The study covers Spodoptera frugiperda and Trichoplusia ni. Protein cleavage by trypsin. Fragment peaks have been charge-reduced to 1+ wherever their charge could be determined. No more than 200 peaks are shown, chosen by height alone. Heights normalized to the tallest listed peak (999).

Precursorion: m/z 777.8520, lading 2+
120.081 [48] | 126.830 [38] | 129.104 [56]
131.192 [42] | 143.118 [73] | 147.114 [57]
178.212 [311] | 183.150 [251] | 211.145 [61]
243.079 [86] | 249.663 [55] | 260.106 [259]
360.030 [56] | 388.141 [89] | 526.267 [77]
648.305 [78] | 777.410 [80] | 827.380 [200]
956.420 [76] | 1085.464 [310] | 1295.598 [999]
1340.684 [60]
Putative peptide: VC(cam)PLEEWDTFMK, probability 99%
Chemical formula: C70H103N15O21S2
Calculated mass: 1553.6894 Da
Cleavages seen: 6 of 11
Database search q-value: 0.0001
Source protein: tRNA (cytosine(34)-C(5))-methyltransferase (LOC113494141, A0A7E5VIP3)
Position in protein: 76-87
Species: Trichoplusia ni
Order not fixed by the main ion series: V1-C2, P3-L4, W7-D8, T9-M11
Annotation:
imm F	120.081
y1-H2O	129.104
y1	147.114
internal-PL-CO	183.150
internal-PL	211.145
b2	260.106
y4	526.267
y10++	648.305
y6	827.380
y7	956.420
y8	1085.464
y10	1295.598